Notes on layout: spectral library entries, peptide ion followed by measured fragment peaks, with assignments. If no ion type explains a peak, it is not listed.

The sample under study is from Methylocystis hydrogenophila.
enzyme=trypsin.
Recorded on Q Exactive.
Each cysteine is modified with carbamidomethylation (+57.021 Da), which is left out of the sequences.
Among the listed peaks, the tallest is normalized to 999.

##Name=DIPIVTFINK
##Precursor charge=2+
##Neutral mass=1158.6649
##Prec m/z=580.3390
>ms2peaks
84.08   79 = imm(K-NH3) | 86.10   768 = imm(L/I) | 87.06   58 = imm(N) | 120.08   277 = imm(F) | 129.10   163 = y_1-H2O | 130.09   30 = y_1-NH3 | 147.11   94 = y_1 | 183.15   983 = internal IP-CO | 201.12   999 = a_2 | 211.14   600 = internal IP |
229.12   137 = b_2 | 244.13   52 = y_2-NH3 | 249.12   28 = internal TF | 261.16   189 = y_2 | 310.21   140 = internal PIV | 326.17   44 = b_3 | 330.18   32 = internal VTF-H2O | 348.19   25 = internal VTF | 374.24   109 = y_3 | 411.26   52 = internal PIVT |
461.28   28 = internal IVTF | 466.28   718 = y_8^2 | 521.31   88 = y_4 | 558.33   76 = internal PIVTF | 622.36   269 = y_5 | 671.42   21 = internal PIVTFI | 721.42   776 = y_6 | 834.51   240 = y_7 | 931.56   261 = y_8
//
Match probability: 0.99

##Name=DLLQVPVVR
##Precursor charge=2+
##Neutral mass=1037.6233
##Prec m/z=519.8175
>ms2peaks
72.08   32 = imm(V) | 84.04   30 = imm(Q-NH3) | 86.10   999 = imm(L/I) | 88.04   25 = a_1 | 101.07   72 = imm(Q) | 175.12   144 = y_1 | 197.13   29 = internal VP | 199.18   167 = internal LL-CO | 200.14   36 = internal QV-CO | 201.12   899 = a_2 |
214.16   29 = internal LQ-CO | 227.18   74 = internal LL | 228.13   37 = internal QV | 229.12   844 = b_2 | 235.66   69 = y_4^2 | 242.15   939 = internal LQ | 257.16   13 = y_2-NH3 | 296.20   31 = internal VPV | 324.19   39 = b_3-H2O | 341.22   50 = internal LQV |
342.20   211 = b_3 | 355.23   106 = internal LLQ | 405.76   25 = y_7^2 | 453.28   69 = y_4-NH3 | 470.31   893 = y_4 | 552.36   13 = y_5-NH3 | 569.38   613 = y_5 | 680.41   118 = y_6-NH3 | 697.44   801 = y_6 | 793.50   31 = y_7-NH3 |
810.52   373 = y_7
//
Match probability: 0.99

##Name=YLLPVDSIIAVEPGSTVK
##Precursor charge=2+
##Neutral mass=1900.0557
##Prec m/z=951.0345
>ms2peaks
136.08   216 = imm(Y) | 147.11   56 = y_1 | 169.13   375 = internal PV-CO | 197.13   224 = internal PV | 211.14   71 = internal LP | 249.16   538 = a_2 | 277.15   770 = b_2 | 284.20   63 = internal IAV | 312.16   190 = internal PVD | 316.15   51 = internal DSI |
343.16   48 = internal PGST | 390.24   83 = b_3 | 399.19   154 = internal PVDS | 425.24   50 = internal LPVD | 512.27   83 = internal PVDSI | 570.33   40 = y_6-H2O | 588.34   631 = y_6 | 625.36   111 = internal PVDSII | 699.37   91 = y_7-H2O | 707.89   57 = y_14^2 |
717.38   262 = y_7 | 747.42   89 = y_15-H2O^2 | 756.42   999 = y_15^2 | 812.96   255 = y_16^2 | 816.45   208 = y_8 | 887.48   410 = y_9 | 1000.57   368 = y_10 | 1113.66   196 = y_11 | 1200.69   236 = y_12 | 1315.71   603 = y_13 |
1414.77   119 = y_14 | 1493.83   40 = y_15-H2O | 1511.83   574 = y_15
//
Match probability: 0.99

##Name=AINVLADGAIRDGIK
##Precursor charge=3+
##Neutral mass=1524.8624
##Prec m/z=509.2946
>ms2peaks
129.10   85 = y_1-H2O | 130.09   92 = y_1-NH3 | 147.11   150 = y_1 | 157.13   999 = a_2 | 185.13   303 = b_2 | 185.16   69 = internal VL-CO | 186.12   498 = internal NV-CO | 213.16   51 = internal VL | 214.12   302 = internal NV | 228.13   49 = internal IN |
284.20   29 = internal VLA | 299.17   230 = b_3 | 317.22   163 = y_3 | 327.20   129 = internal INV | 370.25   40 = a_4 | 398.24   63 = b_4 | 415.25   156 = y_8^2 | 432.25   49 = y_4 | 472.76   89 = y_9^2 | 555.82   31 = y_11-H2O^2 |
564.82   492 = y_11^2 | 588.35   42 = y_5 | 614.36   138 = y_12^2 | 662.86   71 = y_13-NH3^2 | 671.38   284 = y_13^2 | 701.43   48 = y_6 | 829.49   210 = y_8 | 944.52   205 = y_9 | 997.54   28 = y_10-H2O | 1015.55   314 = y_10 |
1128.64   183 = y_11
//
Match probability: 0.99

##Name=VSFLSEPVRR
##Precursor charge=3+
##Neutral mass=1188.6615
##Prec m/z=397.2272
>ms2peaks
86.10   356 = imm(L/I) | 102.06   17 = imm(E) | 112.09   32 = imm(R-NH3) | 120.08   339 = imm(F) | 159.11   210 = a_2 | 173.13   17 = internal LS-CO | 175.12   175 = y_1 | 187.11   133 = b_2 | 201.12   19 = internal LS | 207.11   165 = internal SF-CO |
233.16   121 = internal FL-CO | 235.11   110 = internal SF | 261.16   38 = internal FL | 264.17   172 = y_4^2 | 316.17   20 = b_3-H2O | 328.70   22 = y_5^2 | 348.19   36 = internal SFL | 372.21   232 = y_6^2 | 419.75   13 = y_7-H2O^2 | 420.24   16 = y_7-NH3^2 |
428.75   402 = y_7^2 | 502.29   655 = y_8^2 | 510.31   68 = y_4-NH3 | 527.34   92 = y_4 | 536.80   77 = y_9-H2O^2 | 545.80   999 = y_9^2 | 639.36   19 = y_5-NH3 | 656.38   15 = y_5 | 726.39   109 = y_6-NH3 | 743.41   79 = y_6 |
839.47   47 = y_7-NH3 | 856.51   18 = y_7
//
Match probability: 0.99

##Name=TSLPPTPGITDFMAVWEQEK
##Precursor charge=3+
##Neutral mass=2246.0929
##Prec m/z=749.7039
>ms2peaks
155.08   42 = internal PG | 159.09   213 = imm(W) | 161.09   69 = a_2 | 171.08   103 = b_2-H2O | 171.11   70 = internal GI | 189.09   126 = b_2 | 201.12   38 = internal SL | 203.09   38 = internal MA | 217.08   72 = internal TD | 240.10   38 = internal EQ-H2O |
258.11   80 = internal EQ | 258.14   82 = y_2-H2O | 268.17   91 = internal PGI | 276.16   100 = y_2 | 278.15   84 = internal PPT-H2O | 284.16   287 = b_3-H2O | 296.16   349 = internal PPT | 316.13   74 = internal WE | 351.66   81 = y_5-NH3^2 | 386.20   113 = y_3-H2O |
387.19   185 = y_3-NH3 | 404.21   170 = y_3 | 450.23   69 = internal PPTPG | 484.24   167 = internal PGITD | 515.25   199 = y_4-H2O | 533.25   280 = y_4 | 563.32   118 = internal PPTPGI | 573.23   36 = internal WEQE | 579.31   74 = b_6-H2O | 597.32   134 = b_6 |
702.31   41 = y_5-NH3 | 719.34   999 = y_5 | 733.38   36 = b_8-H2O | 751.40   96 = b_8 | 818.40   656 = y_6 | 825.90   114 = y_14^2 | 864.48   118 = b_9 | 889.44   674 = y_7 | 973.47   468 = y_17^2 | 1020.48   342 = y_8 |
1080.56   144 = b_11 | 1167.55   143 = y_9 | 1209.61   70 = b_12-H2O | 1227.62   273 = b_12 | 1282.58   92 = y_10 | 1383.62   106 = y_11
//
Match probability: 0.99